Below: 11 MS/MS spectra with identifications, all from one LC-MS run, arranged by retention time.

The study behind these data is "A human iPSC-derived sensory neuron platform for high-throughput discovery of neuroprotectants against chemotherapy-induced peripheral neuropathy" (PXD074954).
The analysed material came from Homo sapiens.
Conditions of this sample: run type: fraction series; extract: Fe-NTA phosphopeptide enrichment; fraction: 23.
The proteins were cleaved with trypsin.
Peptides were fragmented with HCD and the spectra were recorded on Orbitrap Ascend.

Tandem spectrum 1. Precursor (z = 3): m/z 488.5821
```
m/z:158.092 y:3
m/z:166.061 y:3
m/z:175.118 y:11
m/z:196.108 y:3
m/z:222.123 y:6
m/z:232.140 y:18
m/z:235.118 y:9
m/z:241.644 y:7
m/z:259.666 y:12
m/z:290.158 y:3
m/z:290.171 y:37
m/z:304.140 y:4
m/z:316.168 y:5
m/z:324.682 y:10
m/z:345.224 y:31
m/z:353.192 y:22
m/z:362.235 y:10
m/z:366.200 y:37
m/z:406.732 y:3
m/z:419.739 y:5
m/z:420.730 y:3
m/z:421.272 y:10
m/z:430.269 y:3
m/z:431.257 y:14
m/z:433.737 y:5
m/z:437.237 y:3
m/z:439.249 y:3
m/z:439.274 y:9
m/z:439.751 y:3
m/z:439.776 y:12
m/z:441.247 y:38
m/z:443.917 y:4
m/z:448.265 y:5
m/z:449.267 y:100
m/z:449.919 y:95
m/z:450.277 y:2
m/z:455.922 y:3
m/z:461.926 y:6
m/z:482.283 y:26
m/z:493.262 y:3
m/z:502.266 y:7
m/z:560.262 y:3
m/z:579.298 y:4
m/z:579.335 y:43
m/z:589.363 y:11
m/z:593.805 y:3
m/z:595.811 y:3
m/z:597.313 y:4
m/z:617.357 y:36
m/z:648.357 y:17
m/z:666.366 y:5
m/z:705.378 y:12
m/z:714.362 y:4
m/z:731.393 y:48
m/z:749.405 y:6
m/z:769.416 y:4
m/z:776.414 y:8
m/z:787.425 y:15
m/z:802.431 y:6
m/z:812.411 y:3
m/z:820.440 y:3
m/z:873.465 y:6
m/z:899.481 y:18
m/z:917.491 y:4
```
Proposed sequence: [+304.2071]-GSPATS[+79.9663]PHLGR [90%] / [+304.2071]-GSPAT[+79.9663]SPHLGR [5%]
Chemical formula: C53[13C]7H100N17[15N]2O21P | Bond coverage: 8 of 10
Fragment matches, assuming the first:
y1 175.118
y2 232.140
y3 345.224
y4 482.283
y4^2 241.644
y5 579.335
y5^2 290.171
b1 362.235
b2 449.267
b4 617.357
b8^2 560.262
y1-NH3 158.092
y6-H3PO4 648.357
y6-H3PO4^2 324.682
y7-H3PO4 749.405
y8-H3PO4 820.440
y9-H3PO4 917.491
b2-H2O 431.257
b6-H3PO4 787.425
a2 421.272
a4 589.363
parent-H3PO4^3 455.922
int(PH) 235.118

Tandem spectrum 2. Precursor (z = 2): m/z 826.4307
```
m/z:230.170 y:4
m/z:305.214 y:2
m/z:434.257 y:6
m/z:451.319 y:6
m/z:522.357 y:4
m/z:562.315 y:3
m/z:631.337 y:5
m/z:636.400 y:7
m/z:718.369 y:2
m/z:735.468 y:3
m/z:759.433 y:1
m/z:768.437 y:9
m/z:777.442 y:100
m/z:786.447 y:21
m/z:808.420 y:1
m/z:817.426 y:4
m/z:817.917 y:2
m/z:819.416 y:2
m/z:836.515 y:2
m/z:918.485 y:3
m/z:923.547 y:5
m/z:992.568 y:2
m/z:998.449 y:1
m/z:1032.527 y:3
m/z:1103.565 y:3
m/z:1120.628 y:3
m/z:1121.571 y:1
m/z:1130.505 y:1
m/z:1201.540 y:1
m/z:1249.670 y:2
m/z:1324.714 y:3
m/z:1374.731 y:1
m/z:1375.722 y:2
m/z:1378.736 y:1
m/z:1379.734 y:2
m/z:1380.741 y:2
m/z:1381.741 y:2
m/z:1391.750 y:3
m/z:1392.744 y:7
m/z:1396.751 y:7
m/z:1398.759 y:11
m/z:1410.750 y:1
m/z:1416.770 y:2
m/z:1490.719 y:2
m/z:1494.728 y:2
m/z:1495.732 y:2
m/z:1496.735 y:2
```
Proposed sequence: [+304.2071]-EQS[+79.9663]STVNAK[+304.2071] [98%]
Chemical formula: C54[13C]14H117N14[15N]4O26P | Bond coverage: 8 of 8
Fragment matches:
y1 451.319
y2 522.357
y3 636.400
y4 735.468
y5 836.515
y6 923.547
b1 434.257
b2 562.315
b7 1130.505
b8 1201.540
y7-H3PO4 992.568
y8-H3PO4 1120.628
b3-H3PO4 631.337
b4-H3PO4 718.369
b5-H3PO4 819.416
b6-H3PO4 918.485
b6-H2O 998.449
b7-H3PO4 1032.527
b8-H3PO4 1103.565
parent-H3PO4^2 777.442
parent-H2O^2 817.426
parent-NH3^2 817.917
cleaved tag 305.214

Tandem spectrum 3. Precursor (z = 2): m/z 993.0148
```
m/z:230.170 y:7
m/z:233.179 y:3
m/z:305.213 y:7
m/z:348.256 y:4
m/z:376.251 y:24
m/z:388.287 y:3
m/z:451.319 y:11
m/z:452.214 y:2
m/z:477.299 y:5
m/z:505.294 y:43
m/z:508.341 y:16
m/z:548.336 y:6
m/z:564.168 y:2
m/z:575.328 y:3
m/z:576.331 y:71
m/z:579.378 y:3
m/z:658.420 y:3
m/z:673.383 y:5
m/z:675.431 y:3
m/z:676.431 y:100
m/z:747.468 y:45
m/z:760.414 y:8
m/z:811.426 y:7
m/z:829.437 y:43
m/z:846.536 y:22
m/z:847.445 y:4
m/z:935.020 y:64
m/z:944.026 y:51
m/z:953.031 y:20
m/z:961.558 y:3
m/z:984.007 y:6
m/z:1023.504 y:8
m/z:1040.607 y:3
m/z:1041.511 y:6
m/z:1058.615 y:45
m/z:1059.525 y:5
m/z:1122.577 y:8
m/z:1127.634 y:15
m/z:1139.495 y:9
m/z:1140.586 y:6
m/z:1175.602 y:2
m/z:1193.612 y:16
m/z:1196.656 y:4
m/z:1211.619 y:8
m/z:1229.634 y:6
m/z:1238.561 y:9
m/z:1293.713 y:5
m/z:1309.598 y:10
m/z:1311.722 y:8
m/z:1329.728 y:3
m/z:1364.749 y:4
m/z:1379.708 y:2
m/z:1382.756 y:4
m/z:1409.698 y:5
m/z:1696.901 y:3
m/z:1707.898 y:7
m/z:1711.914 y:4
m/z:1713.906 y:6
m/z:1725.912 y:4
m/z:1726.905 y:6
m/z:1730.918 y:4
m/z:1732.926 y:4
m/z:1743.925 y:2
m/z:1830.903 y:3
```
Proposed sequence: [+304.2071]-AEAPSS[+79.9663]PDVAPAGK[+304.2071] [99%]
Chemical formula: C71[13C]14H140N17[15N]4O30P | Bond coverage: 13 of 13
Fragment matches:
y1 451.319
y2 508.341
y3 579.378
y4 676.431
y5 747.468
y6 846.536
y7 961.558
y8 1058.615
y11 1409.698
b1 376.251
b2 505.294
b3 576.331
b4 673.383
b5 760.414
b8 1139.495
b9 1238.561
b10 1309.598
y4-H2O 658.420
y8-H2O 1040.607
y9-H3PO4 1127.634
y11-H3PO4 1311.722
y12-H3PO4 1382.756
b6-H3PO4 829.437
b8-H3PO4 1041.511
b9-H3PO4 1140.586
b10-H3PO4 1211.619
b12-H3PO4 1379.708
a1 348.256
a2 477.299
a3 548.336
parent-H3PO4^2 944.026
parent-H2O^2 984.007
int(PSS[+79.9663]PD) 564.168
cleaved tag 305.213

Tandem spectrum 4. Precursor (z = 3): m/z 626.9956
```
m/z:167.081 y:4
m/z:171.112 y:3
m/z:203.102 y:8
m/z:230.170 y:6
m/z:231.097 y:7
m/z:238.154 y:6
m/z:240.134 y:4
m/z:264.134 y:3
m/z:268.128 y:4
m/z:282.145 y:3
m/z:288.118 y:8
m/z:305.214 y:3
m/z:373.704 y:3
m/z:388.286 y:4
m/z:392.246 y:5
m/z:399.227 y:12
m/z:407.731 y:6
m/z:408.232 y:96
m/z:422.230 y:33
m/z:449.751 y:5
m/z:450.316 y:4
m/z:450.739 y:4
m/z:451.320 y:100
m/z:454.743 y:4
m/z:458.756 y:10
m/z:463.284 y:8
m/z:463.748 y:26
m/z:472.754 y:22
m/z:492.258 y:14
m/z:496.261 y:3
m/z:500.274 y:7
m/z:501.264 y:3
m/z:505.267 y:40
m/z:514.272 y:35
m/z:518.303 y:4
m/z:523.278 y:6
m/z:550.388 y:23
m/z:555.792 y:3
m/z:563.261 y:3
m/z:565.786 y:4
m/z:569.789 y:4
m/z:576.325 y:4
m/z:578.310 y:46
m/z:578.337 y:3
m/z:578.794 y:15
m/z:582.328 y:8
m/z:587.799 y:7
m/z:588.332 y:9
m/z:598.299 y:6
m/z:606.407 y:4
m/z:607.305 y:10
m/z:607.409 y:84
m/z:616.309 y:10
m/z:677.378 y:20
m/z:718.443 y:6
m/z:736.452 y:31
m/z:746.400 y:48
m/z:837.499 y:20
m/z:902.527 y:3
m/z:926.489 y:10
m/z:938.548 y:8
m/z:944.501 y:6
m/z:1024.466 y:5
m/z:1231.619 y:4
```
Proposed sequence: [+304.2071]-SADVS[+79.9663]PTTEGVK[+304.2071] [99%]
Chemical formula: C65[13C]14H134N15[15N]4O30P | Bond coverage: 11 of 11
Fragment matches:
y1 451.320
y2 550.388
y3 607.409
y4 736.452
y5 837.499
y6 938.548
y7^2 518.303
b1 392.246
b2 463.284
b3 578.310
b4 677.378
y4-H2O 718.443
b5-H3PO4 746.400
b7-H3PO4 944.501
b7-H2O 1024.466
b10-H3PO4 1231.619
int(TT) 203.102
int(TE) 231.097
int(TEG) 288.118
cleaved tag 305.214

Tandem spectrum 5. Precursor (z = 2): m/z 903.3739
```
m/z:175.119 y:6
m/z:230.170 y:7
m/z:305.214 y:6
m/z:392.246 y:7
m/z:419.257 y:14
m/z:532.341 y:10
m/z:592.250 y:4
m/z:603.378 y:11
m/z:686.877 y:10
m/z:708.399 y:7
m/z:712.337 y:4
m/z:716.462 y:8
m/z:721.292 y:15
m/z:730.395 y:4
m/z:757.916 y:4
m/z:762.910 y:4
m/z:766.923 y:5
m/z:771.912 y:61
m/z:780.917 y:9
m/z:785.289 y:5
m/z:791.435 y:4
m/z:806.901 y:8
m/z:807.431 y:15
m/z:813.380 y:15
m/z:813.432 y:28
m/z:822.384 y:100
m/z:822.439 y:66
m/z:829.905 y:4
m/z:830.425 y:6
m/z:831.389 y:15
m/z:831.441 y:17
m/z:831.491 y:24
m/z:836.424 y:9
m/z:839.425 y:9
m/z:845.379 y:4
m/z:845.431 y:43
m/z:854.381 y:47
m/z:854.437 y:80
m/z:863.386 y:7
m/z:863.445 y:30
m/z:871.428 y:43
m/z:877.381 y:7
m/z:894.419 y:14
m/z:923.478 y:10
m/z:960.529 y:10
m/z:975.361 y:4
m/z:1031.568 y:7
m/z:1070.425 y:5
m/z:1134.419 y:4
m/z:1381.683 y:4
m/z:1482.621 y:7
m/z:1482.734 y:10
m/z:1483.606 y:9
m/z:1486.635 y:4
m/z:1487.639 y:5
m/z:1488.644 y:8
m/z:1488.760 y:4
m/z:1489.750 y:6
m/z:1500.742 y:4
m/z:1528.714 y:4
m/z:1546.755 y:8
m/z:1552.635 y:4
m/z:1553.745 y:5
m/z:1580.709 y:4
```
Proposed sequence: [+304.2071]-SLS[+79.9663]FSDEM[+15.9949]SSC[+57.0215]R [85%] / [+304.2071]-SLSFS[+79.9663]DEM[+15.9949]SSC[+57.0215]R [5%]
Chemical formula: C63[13C]7H114N17[15N]2O30PS2 | Bond coverage: 4 of 11
Fragment matches, assuming the first:
y1 175.119
y6 785.289
y9 1134.419
b1 392.246
y5-CH4SO 592.250
y6-CH4SO 721.292
y9-CH4SO 1070.425
b6-H3PO4 923.478
parent-H3PO4^2 854.381
cleaved tag 305.214

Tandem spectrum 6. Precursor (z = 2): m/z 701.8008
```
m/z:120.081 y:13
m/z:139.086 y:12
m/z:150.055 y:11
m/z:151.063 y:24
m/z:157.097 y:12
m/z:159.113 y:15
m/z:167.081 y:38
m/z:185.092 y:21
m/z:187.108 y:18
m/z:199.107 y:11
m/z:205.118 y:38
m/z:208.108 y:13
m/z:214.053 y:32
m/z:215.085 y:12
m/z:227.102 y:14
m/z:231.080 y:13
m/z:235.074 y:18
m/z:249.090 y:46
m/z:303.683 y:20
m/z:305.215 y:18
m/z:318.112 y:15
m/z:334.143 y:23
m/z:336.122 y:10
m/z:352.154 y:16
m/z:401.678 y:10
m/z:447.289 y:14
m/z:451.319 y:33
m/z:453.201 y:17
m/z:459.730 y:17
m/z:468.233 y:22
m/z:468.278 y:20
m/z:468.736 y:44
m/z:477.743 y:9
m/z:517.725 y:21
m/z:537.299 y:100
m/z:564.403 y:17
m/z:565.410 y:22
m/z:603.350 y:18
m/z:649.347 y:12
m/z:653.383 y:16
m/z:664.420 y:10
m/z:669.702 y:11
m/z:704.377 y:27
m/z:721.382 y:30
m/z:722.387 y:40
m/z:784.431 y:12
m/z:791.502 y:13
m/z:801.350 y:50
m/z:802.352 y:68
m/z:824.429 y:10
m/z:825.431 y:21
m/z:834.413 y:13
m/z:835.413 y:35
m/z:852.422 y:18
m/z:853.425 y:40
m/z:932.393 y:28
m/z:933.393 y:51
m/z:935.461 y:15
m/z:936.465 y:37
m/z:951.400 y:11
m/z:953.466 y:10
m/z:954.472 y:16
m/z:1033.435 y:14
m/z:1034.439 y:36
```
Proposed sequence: [+304.2071]-YS[+79.9663]PSMTM[+15.9949]SV [99%]
Chemical formula: C50[13C]7H93N10[15N]2O22PS2 | Bond coverage: 4 of 8
Fragment matches:
y2 205.118
y3 352.154
y4 453.201
b1 468.278
y2-H2O 187.108
y3-H2O 334.143
b2-H3PO4 537.299
b4-H3PO4 721.382
b4-H2O 801.350
b5-H3PO4 852.422
b5-H2O 932.393
b6-H3PO4 953.466
b6-H2O 1033.435
int(TM[+15.9949]S-H2O) 318.112
int(TM[+15.9949]S) 336.122
cleaved tag 305.215

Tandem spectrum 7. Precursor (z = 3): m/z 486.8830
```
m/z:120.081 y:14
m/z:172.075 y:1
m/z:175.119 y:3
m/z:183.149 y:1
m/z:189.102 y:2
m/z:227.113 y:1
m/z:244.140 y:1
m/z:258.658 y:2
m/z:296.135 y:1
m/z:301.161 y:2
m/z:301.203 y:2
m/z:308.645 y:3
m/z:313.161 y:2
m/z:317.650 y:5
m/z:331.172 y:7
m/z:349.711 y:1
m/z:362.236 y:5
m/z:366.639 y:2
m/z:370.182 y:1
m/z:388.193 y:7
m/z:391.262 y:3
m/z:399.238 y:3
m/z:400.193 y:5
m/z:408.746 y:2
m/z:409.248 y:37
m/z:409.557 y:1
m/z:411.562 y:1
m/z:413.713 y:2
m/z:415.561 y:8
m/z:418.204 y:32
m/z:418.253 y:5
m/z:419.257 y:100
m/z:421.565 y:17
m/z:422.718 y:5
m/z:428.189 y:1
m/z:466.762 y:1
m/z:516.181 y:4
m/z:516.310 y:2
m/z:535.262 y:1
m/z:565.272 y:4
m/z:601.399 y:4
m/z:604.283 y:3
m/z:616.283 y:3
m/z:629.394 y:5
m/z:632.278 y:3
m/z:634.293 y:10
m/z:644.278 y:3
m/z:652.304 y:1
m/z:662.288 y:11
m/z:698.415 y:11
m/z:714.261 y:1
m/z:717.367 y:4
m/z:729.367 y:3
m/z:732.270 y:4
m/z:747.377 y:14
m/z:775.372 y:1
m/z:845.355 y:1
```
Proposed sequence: [+304.2071]-GGPIS[+79.9663]FSSS[+79.9663]R [85%] / [+304.2071]-GGPIS[+79.9663]FSS[+79.9663]SR [15%]
Chemical formula: C50[13C]7H94N14[15N]2O24P2 | Bond coverage: 6 of 9
Fragment matches, assuming the first:
y1 175.119
y4 516.181
b1 362.236
b2 419.257
b3 516.310
b4 629.394
y2-H3PO4 244.140
y3-H3PO4 331.172
y4-H3PO4 418.204
y5-H3PO4 565.272
y6-H3PO4 732.270
y6-H3PO4^2 366.639
y7-H3PO4 845.355
b5-H3PO4 698.415
a2 391.262
a4 601.399
F immonium 120.081

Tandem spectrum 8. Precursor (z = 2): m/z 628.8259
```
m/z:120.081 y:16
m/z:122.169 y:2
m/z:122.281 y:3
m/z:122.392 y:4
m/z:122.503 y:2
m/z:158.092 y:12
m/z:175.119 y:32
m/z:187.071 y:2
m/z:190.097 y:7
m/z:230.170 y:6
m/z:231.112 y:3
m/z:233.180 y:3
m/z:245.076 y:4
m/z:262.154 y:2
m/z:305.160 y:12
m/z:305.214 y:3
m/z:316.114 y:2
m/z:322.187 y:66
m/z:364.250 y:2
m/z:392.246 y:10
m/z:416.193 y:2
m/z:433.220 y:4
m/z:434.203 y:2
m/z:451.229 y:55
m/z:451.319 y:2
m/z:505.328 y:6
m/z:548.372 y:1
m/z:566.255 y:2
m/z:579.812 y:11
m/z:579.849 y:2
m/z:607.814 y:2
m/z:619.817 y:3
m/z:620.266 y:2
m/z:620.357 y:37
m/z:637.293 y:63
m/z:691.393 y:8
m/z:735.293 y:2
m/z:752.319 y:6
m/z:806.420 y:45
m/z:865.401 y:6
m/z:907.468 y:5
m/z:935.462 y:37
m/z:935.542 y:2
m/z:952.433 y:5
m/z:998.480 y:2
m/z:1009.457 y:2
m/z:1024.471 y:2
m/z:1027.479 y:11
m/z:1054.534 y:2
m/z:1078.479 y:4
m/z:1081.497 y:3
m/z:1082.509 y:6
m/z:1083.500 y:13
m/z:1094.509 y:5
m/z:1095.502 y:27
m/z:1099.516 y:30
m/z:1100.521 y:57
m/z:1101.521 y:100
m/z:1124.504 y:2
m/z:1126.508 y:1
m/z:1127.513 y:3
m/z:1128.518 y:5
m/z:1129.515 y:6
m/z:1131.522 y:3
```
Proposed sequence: [+304.2071]-SLDADEFR [99%]
Chemical formula: C48[13C]7H86N12[15N]2O19 | Bond coverage: 7 of 7
Fragment matches:
y1 175.119
y2 322.187
y3 451.229
y4 566.255
y5 637.293
y6 752.319
y7 865.401
b1 392.246
b2 505.328
b3 620.357
b4 691.393
b5 806.420
b6 935.462
y1-NH3 158.092
y2-NH3 305.160
y3-H2O 433.220
y3-NH3 434.203
y5-NH3 620.266
y6-NH3 735.293
a1 364.250
a6 907.468
parent-H2O^2 619.817
int(DA) 187.071
int(DE) 245.076
int(ADE) 316.114
F immonium 120.081
cleaved tag 305.214

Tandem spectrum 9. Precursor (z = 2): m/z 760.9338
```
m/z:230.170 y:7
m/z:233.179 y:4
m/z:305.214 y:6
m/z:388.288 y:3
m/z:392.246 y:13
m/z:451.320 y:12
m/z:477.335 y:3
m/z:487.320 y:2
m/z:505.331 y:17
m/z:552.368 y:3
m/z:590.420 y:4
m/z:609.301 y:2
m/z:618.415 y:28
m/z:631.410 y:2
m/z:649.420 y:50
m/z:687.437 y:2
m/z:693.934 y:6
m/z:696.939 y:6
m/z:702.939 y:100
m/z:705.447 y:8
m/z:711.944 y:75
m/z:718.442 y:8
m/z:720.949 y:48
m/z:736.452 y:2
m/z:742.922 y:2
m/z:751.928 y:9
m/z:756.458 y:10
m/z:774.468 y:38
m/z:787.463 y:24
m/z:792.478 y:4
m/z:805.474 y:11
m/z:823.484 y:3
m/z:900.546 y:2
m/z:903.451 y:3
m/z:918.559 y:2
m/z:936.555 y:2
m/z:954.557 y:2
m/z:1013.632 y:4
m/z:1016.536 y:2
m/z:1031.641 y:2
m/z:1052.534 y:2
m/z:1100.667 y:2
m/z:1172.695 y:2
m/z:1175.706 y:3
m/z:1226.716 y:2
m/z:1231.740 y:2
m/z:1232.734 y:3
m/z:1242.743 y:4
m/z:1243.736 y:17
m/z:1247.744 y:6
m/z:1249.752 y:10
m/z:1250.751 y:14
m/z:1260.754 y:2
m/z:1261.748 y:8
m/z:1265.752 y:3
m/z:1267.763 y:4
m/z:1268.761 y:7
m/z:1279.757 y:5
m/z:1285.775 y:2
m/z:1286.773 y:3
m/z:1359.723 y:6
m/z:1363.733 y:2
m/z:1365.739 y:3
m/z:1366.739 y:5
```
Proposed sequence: [+304.2071]-SLLSS[+79.9663]PTK[+304.2071] [95%]
Chemical formula: C52[13C]14H116N11[15N]4O22P | Bond coverage: 7 of 7
Fragment matches:
y1 451.320
y2 552.368
y3 649.420
y5 903.451
y6 1016.536
b1 392.246
b2 505.331
b3 618.415
b4 705.447
y3-H2O 631.410
y4-H3PO4 718.442
y5-H3PO4 805.474
y6-H3PO4 918.559
y7-H3PO4 1031.641
b2-H2O 487.320
b4-H2O 687.437
b5-H3PO4 774.468
b7-H2O 1052.534
a2 477.335
a3 590.420
parent-H3PO4^2 711.944
parent-H2O^2 751.928
cleaved tag 305.214

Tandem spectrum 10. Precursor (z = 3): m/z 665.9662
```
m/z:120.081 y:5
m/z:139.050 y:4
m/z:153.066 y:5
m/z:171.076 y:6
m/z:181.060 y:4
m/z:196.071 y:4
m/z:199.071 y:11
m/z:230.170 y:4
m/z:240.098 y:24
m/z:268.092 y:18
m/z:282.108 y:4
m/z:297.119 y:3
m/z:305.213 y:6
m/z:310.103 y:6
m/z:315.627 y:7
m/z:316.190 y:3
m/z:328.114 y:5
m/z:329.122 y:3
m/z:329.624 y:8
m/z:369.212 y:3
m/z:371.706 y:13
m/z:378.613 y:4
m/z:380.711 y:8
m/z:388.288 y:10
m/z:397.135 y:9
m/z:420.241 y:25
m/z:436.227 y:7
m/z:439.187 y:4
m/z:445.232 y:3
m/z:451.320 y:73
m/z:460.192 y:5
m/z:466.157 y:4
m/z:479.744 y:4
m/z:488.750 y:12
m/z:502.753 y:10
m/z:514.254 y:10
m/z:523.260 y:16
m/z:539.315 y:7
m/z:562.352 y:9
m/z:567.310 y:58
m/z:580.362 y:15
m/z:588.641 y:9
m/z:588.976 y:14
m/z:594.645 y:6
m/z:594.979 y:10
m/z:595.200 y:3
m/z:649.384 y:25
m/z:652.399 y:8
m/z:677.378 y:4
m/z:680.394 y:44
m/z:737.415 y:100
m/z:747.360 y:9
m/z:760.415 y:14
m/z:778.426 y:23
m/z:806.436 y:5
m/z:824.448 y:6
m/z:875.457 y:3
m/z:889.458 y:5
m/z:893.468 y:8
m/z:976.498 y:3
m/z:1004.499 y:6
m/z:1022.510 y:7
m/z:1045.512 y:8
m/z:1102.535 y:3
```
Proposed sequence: [+304.2071]-DFLGSS[+79.9663]EES[+79.9663]EK[+304.2071] [95%]
Chemical formula: C67[13C]14H130N14[15N]4O35P2 | Bond coverage: 8 of 10
Fragment matches:
y1 451.320
y2 580.362
y3 747.360
b1 420.241
b2 567.310
b3 680.394
b4 737.415
b5 824.448
y2-H2O 562.352
y3-H3PO4 649.384
y4-H3PO4 778.426
b5-H2O 806.436
b6-H3PO4 893.468
b7-H3PO4 1022.510
a2 539.315
a3 652.399
F immonium 120.081
cleaved tag 305.213

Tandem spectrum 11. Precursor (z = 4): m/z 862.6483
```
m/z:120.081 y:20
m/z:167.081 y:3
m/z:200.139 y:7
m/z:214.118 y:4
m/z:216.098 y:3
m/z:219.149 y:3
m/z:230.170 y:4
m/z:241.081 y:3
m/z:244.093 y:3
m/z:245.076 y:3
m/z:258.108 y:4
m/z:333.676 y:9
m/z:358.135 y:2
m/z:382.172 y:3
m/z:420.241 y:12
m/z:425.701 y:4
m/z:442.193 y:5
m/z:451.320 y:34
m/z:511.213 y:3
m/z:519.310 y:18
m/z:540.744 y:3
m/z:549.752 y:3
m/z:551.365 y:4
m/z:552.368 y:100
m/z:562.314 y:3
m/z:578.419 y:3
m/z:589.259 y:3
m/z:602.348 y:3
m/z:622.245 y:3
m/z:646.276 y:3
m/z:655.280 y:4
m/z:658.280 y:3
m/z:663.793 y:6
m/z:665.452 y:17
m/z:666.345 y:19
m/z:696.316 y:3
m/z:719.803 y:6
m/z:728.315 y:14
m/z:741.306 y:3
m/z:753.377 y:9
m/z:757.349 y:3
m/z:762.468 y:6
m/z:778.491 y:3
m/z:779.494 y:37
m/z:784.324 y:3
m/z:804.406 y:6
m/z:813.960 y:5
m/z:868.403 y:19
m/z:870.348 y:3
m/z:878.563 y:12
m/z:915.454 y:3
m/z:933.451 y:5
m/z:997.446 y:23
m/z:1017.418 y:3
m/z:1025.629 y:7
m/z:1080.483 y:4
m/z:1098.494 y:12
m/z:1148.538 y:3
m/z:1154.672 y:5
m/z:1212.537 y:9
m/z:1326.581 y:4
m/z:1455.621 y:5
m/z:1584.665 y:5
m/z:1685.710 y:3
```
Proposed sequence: [+304.2071]-DVM[+15.9949]SDETNNEETES[+79.9663]PSQEFVNITK[+304.2071] [85%] / [+304.2071]-DVM[+15.9949]SDETNNEETESPS[+79.9663]QEFVNITK[+304.2071] [10%]
Chemical formula: C128[13C]14H226N31[15N]4O59PS | Bond coverage: 19 of 23
Fragment matches, assuming the first:
y1 451.320
y2 552.368
y3 665.452
y4 779.494
y5 878.563
y6 1025.629
y7 1154.672
y21^4 696.316
b1 420.241
b2 519.310
b3 666.345
b4 753.377
b5 868.403
b6 997.446
b7 1098.494
b8 1212.537
b9 1326.581
b10 1455.621
b11 1584.665
b12 1685.710
y4-NH3 762.468
b3-CH4SO 602.348
b5-CH4SO 804.406
b6-CH4SO 933.451
b7-H2O 1080.483
b8-CH4SO 1148.538
int(VN) 214.118
int(TN) 216.098
int(NE) 244.093
int(DE) 245.076
int(QE) 258.108
int(NNE) 358.135
int(PSQE) 442.193
int(PSQEF) 589.259
F immonium 120.081